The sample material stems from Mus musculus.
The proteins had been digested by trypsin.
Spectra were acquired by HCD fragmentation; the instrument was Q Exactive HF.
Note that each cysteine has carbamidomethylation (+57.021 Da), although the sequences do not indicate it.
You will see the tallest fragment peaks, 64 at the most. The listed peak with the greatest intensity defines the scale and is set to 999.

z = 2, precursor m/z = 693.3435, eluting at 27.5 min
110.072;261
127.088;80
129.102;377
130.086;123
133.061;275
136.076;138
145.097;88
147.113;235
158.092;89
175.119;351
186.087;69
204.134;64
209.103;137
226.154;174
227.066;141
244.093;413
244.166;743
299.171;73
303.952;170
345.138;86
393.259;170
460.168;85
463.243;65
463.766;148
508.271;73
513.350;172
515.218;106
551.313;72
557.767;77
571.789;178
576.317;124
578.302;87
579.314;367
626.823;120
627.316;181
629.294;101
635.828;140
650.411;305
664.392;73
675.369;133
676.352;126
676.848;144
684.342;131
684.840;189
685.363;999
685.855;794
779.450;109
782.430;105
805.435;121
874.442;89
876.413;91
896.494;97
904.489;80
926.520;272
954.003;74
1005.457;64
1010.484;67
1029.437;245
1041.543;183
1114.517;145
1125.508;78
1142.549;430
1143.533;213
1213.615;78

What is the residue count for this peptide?
11 amino acid residues.

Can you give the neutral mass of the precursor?
It comes to 1384.672 Da, via (m/z − 1.00728) × 2.

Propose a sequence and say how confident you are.
* DQTDFEHRIPK | 0.99

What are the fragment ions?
{"y2": 244.17, "b2": 244.09, "y1-H2O": 129.10, "y5": 650.41, "y7": 926.52, "imm. H": 110.07, "b8": 1029.44, "y1": 147.11, "p-NH3(2+)": 684.84, "y8": 1041.54, "y10-NH3(2+)": 627.32, "y2-H2O": 226.15, "y4": 513.35, "y7(2+)": 463.77, "b2-NH3": 227.07, "y10(2+)": 635.83, "p-H2O(2+)": 684.34, "y1-NH3": 130.09, "y10-H2O(2+)": 626.82, "y6": 779.45, "b8(2+)": 515.22, "b3": 345.14, "b4": 460.17, "b9-NH3": 1125.51}

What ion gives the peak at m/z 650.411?
For m/z 650.411, the assignment is y5: the last 5 residues (HRIPK), charge 1+.

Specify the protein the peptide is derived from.
ATP-dependent 6-phosphofructokinase, muscle type (Pfkm, P47857), residues 728 to 738.